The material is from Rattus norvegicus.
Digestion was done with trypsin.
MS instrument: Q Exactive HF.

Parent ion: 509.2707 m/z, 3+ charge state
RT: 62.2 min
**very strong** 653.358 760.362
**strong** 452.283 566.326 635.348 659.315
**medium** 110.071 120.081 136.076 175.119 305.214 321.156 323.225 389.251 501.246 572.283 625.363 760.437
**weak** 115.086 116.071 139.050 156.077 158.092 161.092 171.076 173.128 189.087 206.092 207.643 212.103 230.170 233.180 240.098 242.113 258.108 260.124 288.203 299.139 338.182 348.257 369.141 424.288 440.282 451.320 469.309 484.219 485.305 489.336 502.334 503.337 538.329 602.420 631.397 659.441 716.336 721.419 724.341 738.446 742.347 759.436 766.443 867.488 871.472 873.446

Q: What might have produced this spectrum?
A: [TMTpro]-FNSITSAYYR (confidence 99%)

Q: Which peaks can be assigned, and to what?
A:
- F immonium, 120.081
- Y immonium, 136.076
- y1-NH3, 158.092
- TS-CO internal, 161.092
- TS-H2O internal, 171.076
- y1, 175.119
- TS internal, 189.087
- TSA-H2O internal, 242.113
- TSA internal, 260.124
- cleaved tag, 305.214
- y2-NH3, 321.156
- y2, 338.182
- a1, 424.288
- b1, 452.283
- y3-NH3, 484.219
- y3, 501.246
- a2, 538.329
- b2, 566.326
- y4, 572.283
- a3, 625.363
- b3-H2O, 635.348
- b3, 653.358
- y5, 659.315
- a4, 738.446
- y6-H2O, 742.347
- y6, 760.362
- b4, 766.443
- b5, 867.488
- y7, 873.446

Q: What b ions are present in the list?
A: b1, b2, b3, b4 and b5.

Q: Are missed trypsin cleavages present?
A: It has none.

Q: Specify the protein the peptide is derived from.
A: Ras-related protein Rab-12 (Rab12, P35284), residues 103 to 112.

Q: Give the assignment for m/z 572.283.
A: The peak at m/z 572.283 is assigned to y4, which represents the last 4 residues (AYYR), charge 1+.